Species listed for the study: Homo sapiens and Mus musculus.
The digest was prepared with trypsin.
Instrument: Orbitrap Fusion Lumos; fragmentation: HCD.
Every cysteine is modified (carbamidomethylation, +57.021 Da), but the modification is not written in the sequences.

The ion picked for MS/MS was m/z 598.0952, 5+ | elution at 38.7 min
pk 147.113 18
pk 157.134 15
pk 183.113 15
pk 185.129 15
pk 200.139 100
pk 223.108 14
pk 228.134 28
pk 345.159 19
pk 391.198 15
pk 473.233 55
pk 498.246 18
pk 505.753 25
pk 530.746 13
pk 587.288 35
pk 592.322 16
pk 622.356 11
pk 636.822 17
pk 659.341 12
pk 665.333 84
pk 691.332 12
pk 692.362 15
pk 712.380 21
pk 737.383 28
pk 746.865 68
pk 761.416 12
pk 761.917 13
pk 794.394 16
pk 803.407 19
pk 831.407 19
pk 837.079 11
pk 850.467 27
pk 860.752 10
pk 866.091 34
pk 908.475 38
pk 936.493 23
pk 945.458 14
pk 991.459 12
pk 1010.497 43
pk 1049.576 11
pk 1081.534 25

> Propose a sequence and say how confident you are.
NLYSQDNQHAPLLYGVLDHRMGTSEK (confident, 99%)

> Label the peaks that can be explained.
* 147.113 = y1
* 200.139 = a2
* 228.134 = b2
* 391.198 = b3
* 473.233 = y8^2
* 498.246 = y13^3
* 530.746 = y9^2
* 587.288 = y10^2
* 636.822 = y11^2
* 665.333 = y12^2
* 691.332 = b12^2
* 746.865 = y13^2
* 794.394 = y21^3
* 803.407 = y14^2
* 837.079 = y22^3
* 866.091 = y23^3
* 908.475 = y16^2
* 945.458 = y8

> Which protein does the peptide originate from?
DNA-directed RNA polymerase III subunit RPC1 (POLR3A, O14802, Homo sapiens), residues 40 to 65.

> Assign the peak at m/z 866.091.
m/z 866.091 is assigned as y23^3, that is, the last 23 residues (SQDNQHAPLLYGVLDHRMGTSEK), charge 3+.

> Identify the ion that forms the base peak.
mz=200.139; ion=a2; description=the first 2 residues (NL), charge 1+, minus CO

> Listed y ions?
y1, y8, y9, y10, y11, y12, y13, y14, y16, y21, y22 and y23.